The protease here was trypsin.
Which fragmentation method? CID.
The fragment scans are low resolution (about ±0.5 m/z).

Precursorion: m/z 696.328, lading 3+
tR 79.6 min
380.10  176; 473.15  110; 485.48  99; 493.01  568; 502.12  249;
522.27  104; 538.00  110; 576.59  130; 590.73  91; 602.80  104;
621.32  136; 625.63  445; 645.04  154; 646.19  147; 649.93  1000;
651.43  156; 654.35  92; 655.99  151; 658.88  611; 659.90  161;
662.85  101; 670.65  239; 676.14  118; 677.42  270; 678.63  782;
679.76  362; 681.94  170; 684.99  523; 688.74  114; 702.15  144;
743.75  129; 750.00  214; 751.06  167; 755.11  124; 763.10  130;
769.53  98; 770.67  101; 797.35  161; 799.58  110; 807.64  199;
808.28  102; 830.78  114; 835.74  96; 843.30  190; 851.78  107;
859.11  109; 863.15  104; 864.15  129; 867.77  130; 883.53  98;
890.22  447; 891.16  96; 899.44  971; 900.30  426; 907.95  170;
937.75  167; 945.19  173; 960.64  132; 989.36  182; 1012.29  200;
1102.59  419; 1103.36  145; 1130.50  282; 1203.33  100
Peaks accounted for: b14^2 = 843.30 | b11-H2O^2 = 684.99 | y5 or y9^2 = 473.15
Best candidate: DHQPC(+57.02)IIFMDEIDAIGGR (low, 40%)